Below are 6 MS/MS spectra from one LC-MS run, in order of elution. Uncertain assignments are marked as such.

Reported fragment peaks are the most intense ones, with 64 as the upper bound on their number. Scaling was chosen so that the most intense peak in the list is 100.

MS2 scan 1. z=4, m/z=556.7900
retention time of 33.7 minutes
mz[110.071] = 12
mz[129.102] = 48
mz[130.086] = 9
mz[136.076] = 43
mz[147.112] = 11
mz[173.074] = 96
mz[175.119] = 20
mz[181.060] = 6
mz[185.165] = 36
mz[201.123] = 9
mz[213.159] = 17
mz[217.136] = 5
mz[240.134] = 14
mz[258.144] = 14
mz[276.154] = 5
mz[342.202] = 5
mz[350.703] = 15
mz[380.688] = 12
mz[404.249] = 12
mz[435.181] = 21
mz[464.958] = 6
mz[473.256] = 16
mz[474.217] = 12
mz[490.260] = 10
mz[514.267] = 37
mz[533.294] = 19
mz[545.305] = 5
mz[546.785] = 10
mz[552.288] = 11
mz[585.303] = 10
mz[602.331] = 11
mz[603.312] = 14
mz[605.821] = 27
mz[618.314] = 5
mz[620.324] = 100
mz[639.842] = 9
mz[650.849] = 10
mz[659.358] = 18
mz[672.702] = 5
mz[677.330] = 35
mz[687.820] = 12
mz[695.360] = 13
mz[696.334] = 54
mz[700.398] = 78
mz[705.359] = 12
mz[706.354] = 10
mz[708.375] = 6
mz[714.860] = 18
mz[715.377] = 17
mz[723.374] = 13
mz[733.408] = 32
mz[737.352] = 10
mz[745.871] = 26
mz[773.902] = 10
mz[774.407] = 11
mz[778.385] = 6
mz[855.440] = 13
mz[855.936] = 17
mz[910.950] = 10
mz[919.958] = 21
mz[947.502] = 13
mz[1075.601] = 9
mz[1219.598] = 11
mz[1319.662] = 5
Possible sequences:
1. (ac)-MLVEYTQNQKDVLSEKEK (fairly high)
PTMs: acetylation on the N-terminus; Theoretical neutral mass: 2223.1093 Da; Protein's organism: Homo sapiens
Labelled peaks:
mz[110.071] = 12 (?)
mz[129.102] = 48 (y1-H2O)
mz[130.086] = 9 (y1-NH3)
mz[136.076] = 43 (Y immonium)
mz[147.112] = 11 (y1)
mz[173.074] = 96 (?)
mz[175.119] = 20 (?)
mz[181.060] = 6 (?)
mz[185.165] = 36 (?)
mz[201.123] = 9 (?)
mz[213.159] = 17 (?)
mz[217.136] = 5 (?)
mz[240.134] = 14 (?)
mz[258.144] = 14 (y2-H2O)
mz[276.154] = 5 (y2)
mz[342.202] = 5 (int. LVE)
mz[350.703] = 15 (?)
mz[380.688] = 12 (?)
mz[404.249] = 12 (y3)
mz[435.181] = 21 (?)
mz[464.958] = 6 (?)
mz[473.256] = 16 (?)
mz[474.217] = 12 (int. SEKE)
mz[490.260] = 10 (?)
mz[514.267] = 37 (?)
mz[533.294] = 19 (y4)
mz[545.305] = 5 (?)
mz[546.785] = 10 (?)
mz[552.288] = 11 (p-H2O 4+)
mz[585.303] = 10 (?)
mz[602.331] = 11 (y10 2+)
mz[603.312] = 14 (?)
mz[605.821] = 27 (?)
mz[618.314] = 5 (?)
mz[620.324] = 100 (y5)
mz[639.842] = 9 (?)
mz[650.849] = 10 (y11-NH3 2+)
mz[659.358] = 18 (y11 2+)
mz[672.702] = 5 (?)
mz[677.330] = 35 (?)
mz[687.820] = 12 (b11-H2O 2+)
mz[695.360] = 13 (?)
mz[696.334] = 54 (?)
mz[700.398] = 78 (?)
mz[705.359] = 12 (?)
mz[706.354] = 10 (?)
mz[708.375] = 6 (?)
mz[714.860] = 18 (y12-NH3 2+)
mz[715.377] = 17 (?)
mz[723.374] = 13 (y12 2+)
mz[733.408] = 32 (y6)
mz[737.352] = 10 (b12-H2O 2+)
mz[745.871] = 26 (?)
mz[773.902] = 10 (y13 2+)
mz[774.407] = 11 (y13 2+ isotope)
mz[778.385] = 6 (?)
mz[855.440] = 13 (y14 2+)
mz[855.936] = 17 (y14 2+ isotope)
mz[910.950] = 10 (b15 2+)
mz[919.958] = 21 (y15 2+)
mz[947.502] = 13 (y8)
mz[1075.601] = 9 (y9)
mz[1219.598] = 11 (?)
mz[1319.662] = 5 (?)

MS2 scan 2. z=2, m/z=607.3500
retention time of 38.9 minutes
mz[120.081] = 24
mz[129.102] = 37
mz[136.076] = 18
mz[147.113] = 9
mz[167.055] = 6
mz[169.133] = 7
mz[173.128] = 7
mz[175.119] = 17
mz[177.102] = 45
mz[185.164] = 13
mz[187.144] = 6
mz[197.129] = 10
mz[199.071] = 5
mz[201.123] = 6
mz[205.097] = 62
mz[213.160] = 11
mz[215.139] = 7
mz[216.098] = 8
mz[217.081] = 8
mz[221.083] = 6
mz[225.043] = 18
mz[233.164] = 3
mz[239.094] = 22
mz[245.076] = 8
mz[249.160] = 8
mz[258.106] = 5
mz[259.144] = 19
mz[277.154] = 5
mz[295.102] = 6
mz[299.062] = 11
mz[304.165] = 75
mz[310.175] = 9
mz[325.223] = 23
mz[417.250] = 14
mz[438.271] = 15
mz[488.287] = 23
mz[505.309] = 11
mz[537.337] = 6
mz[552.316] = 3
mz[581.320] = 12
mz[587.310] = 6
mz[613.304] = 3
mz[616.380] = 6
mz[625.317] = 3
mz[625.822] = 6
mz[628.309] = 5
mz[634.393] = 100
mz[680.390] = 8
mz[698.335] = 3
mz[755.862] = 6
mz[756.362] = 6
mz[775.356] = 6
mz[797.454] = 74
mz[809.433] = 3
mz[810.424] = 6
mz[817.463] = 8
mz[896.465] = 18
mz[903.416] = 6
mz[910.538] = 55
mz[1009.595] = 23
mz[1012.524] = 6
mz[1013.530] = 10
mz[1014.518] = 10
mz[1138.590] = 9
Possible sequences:
1. GFVLYPVKYK (high)
PTMs: none; Theoretical neutral mass: 1212.6907 Da; Protein's organism: Homo sapiens
Labelled peaks:
mz[120.081] = 24 (F immonium)
mz[129.102] = 37 (y1-H2O)
mz[136.076] = 18 (Y immonium)
mz[147.113] = 9 (y1)
mz[167.055] = 6 (?)
mz[169.133] = 7 (int. PV-CO)
mz[173.128] = 7 (?)
mz[175.119] = 17 (?)
mz[177.102] = 45 (a2)
mz[185.164] = 13 (int. VL-CO)
mz[187.144] = 6 (?)
mz[197.129] = 10 (int. PV)
mz[199.071] = 5 (?)
mz[201.123] = 6 (?)
mz[205.097] = 62 (b2)
mz[213.160] = 11 (int. VL)
mz[215.139] = 7 (?)
mz[216.098] = 8 (?)
mz[217.081] = 8 (?)
mz[221.083] = 6 (?)
mz[225.043] = 18 (?)
mz[233.164] = 3 (?)
mz[239.094] = 22 (?)
mz[245.076] = 8 (?)
mz[249.160] = 8 (int. LY-CO)
mz[258.106] = 5 (?)
mz[259.144] = 19 (?)
mz[277.154] = 5 (int. LY)
mz[295.102] = 6 (?)
mz[299.062] = 11 (?)
mz[304.165] = 75 (b3)
mz[310.175] = 9 (y2)
mz[325.223] = 23 (int. PVK)
mz[417.250] = 14 (b4)
mz[438.271] = 15 (y3)
mz[488.287] = 23 (int. YPVK)
mz[505.309] = 11 (y8 2+)
mz[537.337] = 6 (y4)
mz[552.316] = 3 (?)
mz[581.320] = 12 (?)
mz[587.310] = 6 (?)
mz[613.304] = 3 (?)
mz[616.380] = 6 (?)
mz[625.317] = 3 (?)
mz[625.822] = 6 (?)
mz[628.309] = 5 (?)
mz[634.393] = 100 (y5)
mz[680.390] = 8 (?)
mz[698.335] = 3 (?)
mz[755.862] = 6 (?)
mz[756.362] = 6 (?)
mz[775.356] = 6 (?)
mz[797.454] = 74 (y6)
mz[809.433] = 3 (?)
mz[810.424] = 6 (?)
mz[817.463] = 8 (?)
mz[896.465] = 18 (?)
mz[903.416] = 6 (?)
mz[910.538] = 55 (y7)
mz[1009.595] = 23 (?)
mz[1012.524] = 6 (?)
mz[1013.530] = 10 (?)
mz[1014.518] = 10 (?)
mz[1138.590] = 9 (?)

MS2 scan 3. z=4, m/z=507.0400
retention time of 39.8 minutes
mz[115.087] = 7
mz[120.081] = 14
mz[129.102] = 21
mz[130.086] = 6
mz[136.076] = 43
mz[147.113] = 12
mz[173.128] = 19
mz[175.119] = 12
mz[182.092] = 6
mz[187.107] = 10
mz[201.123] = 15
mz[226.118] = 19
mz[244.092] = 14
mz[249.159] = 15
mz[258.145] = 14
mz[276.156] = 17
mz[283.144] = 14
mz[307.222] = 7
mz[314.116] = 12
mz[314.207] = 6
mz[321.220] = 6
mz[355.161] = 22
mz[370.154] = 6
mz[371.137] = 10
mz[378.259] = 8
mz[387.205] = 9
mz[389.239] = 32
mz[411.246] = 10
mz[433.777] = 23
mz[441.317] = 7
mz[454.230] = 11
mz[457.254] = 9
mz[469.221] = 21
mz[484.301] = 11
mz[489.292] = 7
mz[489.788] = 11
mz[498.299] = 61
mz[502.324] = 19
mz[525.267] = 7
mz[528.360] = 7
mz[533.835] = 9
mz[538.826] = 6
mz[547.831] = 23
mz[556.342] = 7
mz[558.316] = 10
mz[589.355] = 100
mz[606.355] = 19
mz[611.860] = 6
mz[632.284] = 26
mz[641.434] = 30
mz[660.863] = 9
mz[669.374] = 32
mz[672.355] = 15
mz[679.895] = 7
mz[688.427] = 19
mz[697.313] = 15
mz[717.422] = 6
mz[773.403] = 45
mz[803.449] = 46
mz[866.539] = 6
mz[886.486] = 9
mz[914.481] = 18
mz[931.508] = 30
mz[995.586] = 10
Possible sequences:
1. QKIASLPQEVQDVSLLEK (fairly high)
PTMs: none; Theoretical neutral mass: 2024.1154 Da; Protein's organism: Homo sapiens
Labelled peaks:
mz[115.087] = 7 (?)
mz[120.081] = 14 (b2-H2O 2+)
mz[129.102] = 21 (y1-H2O)
mz[130.086] = 6 (y1-NH3)
mz[136.076] = 43 (?)
mz[147.113] = 12 (y1)
mz[173.128] = 19 (?)
mz[175.119] = 12 (?)
mz[182.092] = 6 (?)
mz[187.107] = 10 (?)
mz[201.123] = 15 (?)
mz[226.118] = 19 (?)
mz[244.092] = 14 (?)
mz[249.159] = 15 (?)
mz[258.145] = 14 (y2-H2O)
mz[276.156] = 17 (y2)
mz[283.144] = 14 (?)
mz[307.222] = 7 (?)
mz[314.116] = 12 (?)
mz[314.207] = 6 (int. SLL)
mz[321.220] = 6 (?)
mz[355.161] = 22 (int. PQE)
mz[370.154] = 6 (?)
mz[371.137] = 10 (?)
mz[378.259] = 8 (?)
mz[387.205] = 9 (?)
mz[389.239] = 32 (y3)
mz[411.246] = 10 (?)
mz[433.777] = 23 (?)
mz[441.317] = 7 (?)
mz[454.230] = 11 (int. PQEV)
mz[457.254] = 9 (y8-H2O 2+)
mz[469.221] = 21 (?)
mz[484.301] = 11 (?)
mz[489.292] = 7 (?)
mz[489.788] = 11 (?)
mz[498.299] = 61 (?)
mz[502.324] = 19 (y4)
mz[525.267] = 7 (?)
mz[528.360] = 7 (?)
mz[533.835] = 9 (?)
mz[538.826] = 6 (?)
mz[547.831] = 23 (?)
mz[556.342] = 7 (?)
mz[558.316] = 10 (?)
mz[589.355] = 100 (y5)
mz[606.355] = 19 (?)
mz[611.860] = 6 (?)
mz[632.284] = 26 (?)
mz[641.434] = 30 (?)
mz[660.863] = 9 (?)
mz[669.374] = 32 (?)
mz[672.355] = 15 (?)
mz[679.895] = 7 (?)
mz[688.427] = 19 (y6)
mz[697.313] = 15 (int. PQEVQD)
mz[717.422] = 6 (?)
mz[773.403] = 45 (?)
mz[803.449] = 46 (y7)
mz[866.539] = 6 (?)
mz[886.486] = 9 (?)
mz[914.481] = 18 (y8-NH3)
mz[931.508] = 30 (y8)
mz[995.586] = 10 (?)

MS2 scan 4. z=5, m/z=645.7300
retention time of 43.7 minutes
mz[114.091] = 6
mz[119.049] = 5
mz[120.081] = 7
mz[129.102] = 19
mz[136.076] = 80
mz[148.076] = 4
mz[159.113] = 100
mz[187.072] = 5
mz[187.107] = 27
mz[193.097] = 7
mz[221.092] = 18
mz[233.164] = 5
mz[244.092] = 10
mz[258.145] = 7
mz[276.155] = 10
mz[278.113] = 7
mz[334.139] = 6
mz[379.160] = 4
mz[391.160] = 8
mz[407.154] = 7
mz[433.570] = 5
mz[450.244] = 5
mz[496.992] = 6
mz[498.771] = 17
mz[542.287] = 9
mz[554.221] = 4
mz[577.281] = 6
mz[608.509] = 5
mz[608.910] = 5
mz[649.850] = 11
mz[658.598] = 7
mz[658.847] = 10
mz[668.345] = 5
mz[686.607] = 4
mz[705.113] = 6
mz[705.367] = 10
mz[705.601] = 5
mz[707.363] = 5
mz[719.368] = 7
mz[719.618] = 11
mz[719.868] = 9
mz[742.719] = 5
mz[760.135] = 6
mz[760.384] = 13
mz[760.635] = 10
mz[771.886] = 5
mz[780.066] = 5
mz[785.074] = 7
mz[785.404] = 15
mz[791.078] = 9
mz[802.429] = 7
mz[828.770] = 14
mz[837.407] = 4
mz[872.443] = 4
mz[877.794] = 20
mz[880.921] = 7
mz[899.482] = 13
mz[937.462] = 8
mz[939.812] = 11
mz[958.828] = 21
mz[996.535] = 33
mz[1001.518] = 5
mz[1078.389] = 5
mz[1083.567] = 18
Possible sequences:
1. SVYGGEFIQQLKLSMEDSKSPPPKATEEK via the M+1 peak (fairly high)
PTMs: none; Theoretical neutral mass: 3222.6118 Da; Protein's organism: Homo sapiens
Labelled peaks:
mz[114.091] = 6 (?)
mz[119.049] = 5 (?)
mz[120.081] = 7 (F immonium)
mz[129.102] = 19 (y1-H2O)
mz[136.076] = 80 (Y immonium)
mz[148.076] = 4 (?)
mz[159.113] = 100 (a2)
mz[187.072] = 5 (int. GE)
mz[187.107] = 27 (b2)
mz[193.097] = 7 (int. YG-CO)
mz[221.092] = 18 (int. YG)
mz[233.164] = 5 (?)
mz[244.092] = 10 (int. GGE)
mz[258.145] = 7 (y2-H2O)
mz[276.155] = 10 (y2)
mz[278.113] = 7 (int. YGG)
mz[334.139] = 6 (int. GEF)
mz[379.160] = 4 (?)
mz[391.160] = 8 (int. GGEF)
mz[407.154] = 7 (int. YGGE)
mz[433.570] = 5 (y12 3+)
mz[450.244] = 5 (y8 2+)
mz[496.992] = 6 (?)
mz[498.771] = 17 (y9 2+)
mz[542.287] = 9 (y10 2+)
mz[554.221] = 4 (?)
mz[577.281] = 6 (y5)
mz[608.509] = 5 (?)
mz[608.910] = 5 (?)
mz[649.850] = 11 (y12 2+)
mz[658.598] = 7 (?)
mz[658.847] = 10 (?)
mz[668.345] = 5 (?)
mz[686.607] = 4 (?)
mz[705.113] = 6 (?)
mz[705.367] = 10 (?)
mz[705.601] = 5 (?)
mz[707.363] = 5 (y13 2+)
mz[719.368] = 7 (?)
mz[719.618] = 11 (?)
mz[719.868] = 9 (?)
mz[742.719] = 5 (?)
mz[760.135] = 6 (?)
mz[760.384] = 13 (?)
mz[760.635] = 10 (?)
mz[771.886] = 5 (y14 2+)
mz[780.066] = 5 (?)
mz[785.074] = 7 (?)
mz[785.404] = 15 (y7-NH3)
mz[791.078] = 9 (y21 3+)
mz[802.429] = 7 (y7)
mz[828.770] = 14 (y22 3+)
mz[837.407] = 4 (y15 2+)
mz[872.443] = 4 (?)
mz[877.794] = 20 (y23 3+)
mz[880.921] = 7 (y16 2+)
mz[899.482] = 13 (y8)
mz[937.462] = 8 (y17 2+)
mz[939.812] = 11 (y25 3+)
mz[958.828] = 21 (y26 3+)
mz[996.535] = 33 (y9)
mz[1001.518] = 5 (y18 2+)
mz[1078.389] = 5 (?)
mz[1083.567] = 18 (y10)

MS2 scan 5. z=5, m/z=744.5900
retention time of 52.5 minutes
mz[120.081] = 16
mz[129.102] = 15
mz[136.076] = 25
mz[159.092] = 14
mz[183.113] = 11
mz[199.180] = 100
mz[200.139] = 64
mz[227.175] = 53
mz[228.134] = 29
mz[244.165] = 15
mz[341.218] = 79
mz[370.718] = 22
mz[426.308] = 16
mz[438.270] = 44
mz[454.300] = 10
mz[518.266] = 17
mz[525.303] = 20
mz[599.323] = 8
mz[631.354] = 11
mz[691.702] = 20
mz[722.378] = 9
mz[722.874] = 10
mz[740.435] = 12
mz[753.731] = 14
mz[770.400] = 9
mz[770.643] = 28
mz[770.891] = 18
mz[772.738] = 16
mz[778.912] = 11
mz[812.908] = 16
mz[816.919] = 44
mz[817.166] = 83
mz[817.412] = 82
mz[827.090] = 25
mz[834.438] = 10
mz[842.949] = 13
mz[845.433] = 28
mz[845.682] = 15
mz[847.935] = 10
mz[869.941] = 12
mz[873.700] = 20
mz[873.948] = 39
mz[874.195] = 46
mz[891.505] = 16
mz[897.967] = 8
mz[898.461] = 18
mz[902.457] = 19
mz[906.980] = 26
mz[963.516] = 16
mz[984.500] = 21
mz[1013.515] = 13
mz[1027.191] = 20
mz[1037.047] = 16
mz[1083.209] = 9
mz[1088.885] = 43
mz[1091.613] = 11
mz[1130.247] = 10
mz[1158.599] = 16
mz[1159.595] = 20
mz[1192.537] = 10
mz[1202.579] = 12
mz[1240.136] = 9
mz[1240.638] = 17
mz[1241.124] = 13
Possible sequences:
1. LLNIWQERSVYGGEFIQQLKLSMEDSKSPPPK via the M+1 peak (medium)
2. LLNIWQ(deam)ERSVYGGEFIQQLKLSMEDSKSPPPK (very low)
Protein's organism: Homo sapiens
Labelled peaks (first sequence):
mz[120.081] = 16 (F immonium)
mz[129.102] = 15 (y1-H2O)
mz[136.076] = 25 (Y immonium)
mz[159.092] = 14 (W immonium)
mz[183.113] = 11 (?)
mz[199.180] = 100 (a2)
mz[200.139] = 64 (int. LN-CO)
mz[227.175] = 53 (b2)
mz[228.134] = 29 (int. LN)
mz[244.165] = 15 (y2)
mz[341.218] = 79 (b3)
mz[370.718] = 22 (y7 2+)
mz[426.308] = 16 (a4)
mz[438.270] = 44 (y4)
mz[454.300] = 10 (b4)
mz[518.266] = 17 (?)
mz[525.303] = 20 (y5)
mz[599.323] = 8 (?)
mz[631.354] = 11 (?)
mz[691.702] = 20 (y18 3+)
mz[722.378] = 9 (y13 2+)
mz[722.874] = 10 (y13 2+ isotope)
mz[740.435] = 12 (y7)
mz[753.731] = 14 (y20 3+)
mz[770.400] = 9 (y14-NH3 2+)
mz[770.643] = 28 (?)
mz[770.891] = 18 (?)
mz[772.738] = 16 (y21 3+)
mz[778.912] = 11 (y14 2+)
mz[812.908] = 16 (?)
mz[816.919] = 44 (?)
mz[817.166] = 83 (?)
mz[817.412] = 82 (?)
mz[827.090] = 25 (y22 3+)
mz[834.438] = 10 (y15-NH3 2+)
mz[842.949] = 13 (y15 2+)
mz[845.433] = 28 (?)
mz[845.682] = 15 (?)
mz[847.935] = 10 (?)
mz[869.941] = 12 (?)
mz[873.700] = 20 (?)
mz[873.948] = 39 (?)
mz[874.195] = 46 (?)
mz[891.505] = 16 (?)
mz[897.967] = 8 (y16-H2O 2+)
mz[898.461] = 18 (y16-NH3 2+)
mz[902.457] = 19 (?)
mz[906.980] = 26 (y16 2+)
mz[963.516] = 16 (y17 2+)
mz[984.500] = 21 (y9)
mz[1013.515] = 13 (?)
mz[1027.191] = 20 (?)
mz[1037.047] = 16 (y18 2+)
mz[1083.209] = 9 (?)
mz[1088.885] = 43 (y28 3+)
mz[1091.613] = 11 (?)
mz[1130.247] = 10 (?)
mz[1158.599] = 16 (y21 2+)
mz[1159.595] = 20 (?)
mz[1192.537] = 10 (?)
mz[1202.579] = 12 (y11)
mz[1240.136] = 9 (y22 2+)
mz[1240.638] = 17 (y22 2+ isotope)
mz[1241.124] = 13 (?)

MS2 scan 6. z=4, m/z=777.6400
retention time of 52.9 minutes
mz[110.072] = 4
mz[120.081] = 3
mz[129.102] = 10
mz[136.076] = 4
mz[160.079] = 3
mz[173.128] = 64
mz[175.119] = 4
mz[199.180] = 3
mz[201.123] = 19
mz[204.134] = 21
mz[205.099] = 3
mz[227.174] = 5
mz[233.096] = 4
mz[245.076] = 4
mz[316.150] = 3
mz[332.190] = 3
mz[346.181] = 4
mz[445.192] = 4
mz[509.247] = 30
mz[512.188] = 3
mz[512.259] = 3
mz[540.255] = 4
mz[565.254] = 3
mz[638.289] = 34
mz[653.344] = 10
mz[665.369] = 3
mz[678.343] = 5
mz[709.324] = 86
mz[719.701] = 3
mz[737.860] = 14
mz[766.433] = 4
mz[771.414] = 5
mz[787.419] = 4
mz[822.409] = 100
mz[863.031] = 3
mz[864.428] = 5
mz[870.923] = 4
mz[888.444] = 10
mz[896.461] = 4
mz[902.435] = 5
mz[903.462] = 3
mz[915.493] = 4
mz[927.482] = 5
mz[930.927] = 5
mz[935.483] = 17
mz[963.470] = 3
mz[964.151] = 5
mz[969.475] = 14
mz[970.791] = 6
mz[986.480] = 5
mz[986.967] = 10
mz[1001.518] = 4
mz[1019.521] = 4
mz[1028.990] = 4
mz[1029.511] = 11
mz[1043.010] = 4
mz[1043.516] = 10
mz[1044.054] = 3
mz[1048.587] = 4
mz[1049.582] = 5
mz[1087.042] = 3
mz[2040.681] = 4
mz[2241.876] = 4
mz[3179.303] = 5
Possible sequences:
1. (ac)-ITDKEAAERLSKTVDEAC(cam)LLLAEYNGR (fairly high)
PTMs: acetylation on the N-terminus and carbamidomethylation on C18; Theoretical neutral mass: 3106.5605 Da; Protein's organism: Homo sapiens
Labelled peaks:
mz[110.072] = 4 (?)
mz[120.081] = 3 (?)
mz[129.102] = 10 (?)
mz[136.076] = 4 (Y immonium)
mz[160.079] = 3 (?)
mz[173.128] = 64 (int. LS-CO)
mz[175.119] = 4 (y1)
mz[199.180] = 3 (int. LL-CO)
mz[201.123] = 19 (int. LS)
mz[204.134] = 21 (?)
mz[205.099] = 3 (?)
mz[227.174] = 5 (int. LL)
mz[233.096] = 4 (?)
mz[245.076] = 4 (int. DE)
mz[316.150] = 3 (int. TVD)
mz[332.190] = 3 (?)
mz[346.181] = 4 (y3)
mz[445.192] = 4 (int. TVDE)
mz[509.247] = 30 (y4)
mz[512.188] = 3 (?)
mz[512.259] = 3 (?)
mz[540.255] = 4 (?)
mz[565.254] = 3 (?)
mz[638.289] = 34 (y5)
mz[653.344] = 10 (?)
mz[665.369] = 3 (?)
mz[678.343] = 5 (?)
mz[709.324] = 86 (y6)
mz[719.701] = 3 (?)
mz[737.860] = 14 (?)
mz[766.433] = 4 (?)
mz[771.414] = 5 (?)
mz[787.419] = 4 (?)
mz[822.409] = 100 (y7)
mz[863.031] = 3 (?)
mz[864.428] = 5 (?)
mz[870.923] = 4 (?)
mz[888.444] = 10 (?)
mz[896.461] = 4 (?)
mz[902.435] = 5 (?)
mz[903.462] = 3 (?)
mz[915.493] = 4 (?)
mz[927.482] = 5 (?)
mz[930.927] = 5 (?)
mz[935.483] = 17 (?)
mz[963.470] = 3 (?)
mz[964.151] = 5 (?)
mz[969.475] = 14 (?)
mz[970.791] = 6 (?)
mz[986.480] = 5 (?)
mz[986.967] = 10 (?)
mz[1001.518] = 4 (?)
mz[1019.521] = 4 (?)
mz[1028.990] = 4 (?)
mz[1029.511] = 11 (?)
mz[1043.010] = 4 (?)
mz[1043.516] = 10 (?)
mz[1044.054] = 3 (?)
mz[1048.587] = 4 (y9)
mz[1049.582] = 5 (y9 isotope)
mz[1087.042] = 3 (b19 2+)
mz[2040.681] = 4 (?)
mz[2241.876] = 4 (?)
mz[3179.303] = 5 (?)

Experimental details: In terms of species, the sample is from Homo sapiens. Cleavage enzyme: trypsin. Fragmentation was carried out by HCD.